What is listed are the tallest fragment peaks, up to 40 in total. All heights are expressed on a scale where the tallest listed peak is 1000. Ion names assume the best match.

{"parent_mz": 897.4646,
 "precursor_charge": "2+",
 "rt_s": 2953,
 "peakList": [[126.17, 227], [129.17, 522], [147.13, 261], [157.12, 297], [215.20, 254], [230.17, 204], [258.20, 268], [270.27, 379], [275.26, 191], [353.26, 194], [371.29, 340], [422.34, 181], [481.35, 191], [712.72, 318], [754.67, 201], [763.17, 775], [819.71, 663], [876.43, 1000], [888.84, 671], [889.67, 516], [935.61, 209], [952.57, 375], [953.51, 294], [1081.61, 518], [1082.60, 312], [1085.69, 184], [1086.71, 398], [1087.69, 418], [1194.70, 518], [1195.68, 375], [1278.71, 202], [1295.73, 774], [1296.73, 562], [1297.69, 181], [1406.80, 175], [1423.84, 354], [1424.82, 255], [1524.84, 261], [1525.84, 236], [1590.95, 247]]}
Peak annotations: 147.13 -> y1+, 275.26 -> y2+, 422.34 -> y3+, 952.57 -> y7+, 1081.61 -> y8+, 1194.70 -> y9+, 1295.73 -> y10+, 1423.84 -> y11+, 712.72 -> y11++, 1524.84 -> y12+, 763.17 -> y12++, 819.71 -> y13++, 157.12 -> b2+, 270.27 -> b3+, 371.29 -> b4+, 258.20 -> y2-NH3+, 935.61 -> y7-NH3+, 1278.71 -> y10-NH3+, 1406.80 -> y11-NH3+, 353.26 -> b4-H2O+, 481.35 -> b5-H2O+, 129.17 -> a2+, 888.84 -> precursor-H2O++, 1082.60 -> y8+ M+1, 1195.68 -> y9+ M+1, 1296.73 -> y10+ M+1, 1424.82 -> y11+ M+1, 1525.84 -> y12+ M+1
Proposed peptides: {"GVLTQTLEMRENFQK": 0.99}
Elemental formula: C77H128N22O25S
Mass error: +0.3 ppm
Bonds covered: 10 of 14
Protein's organism: Homo sapiens
Order not shown by the fragments: G1-V2, M9-N12

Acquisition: The material is from Homo sapiens. Experimental condition: strain: HEK293T; material: cells; extract: GFP-Trap immunoprecipitate, on-bead tryptic digest. Proteolytic enzyme: trypsin. Mass spectrometer Orbitrap Fusion, fragmentation HCD. Fragments were measured at unit resolution, so match them within 0.5 m/z.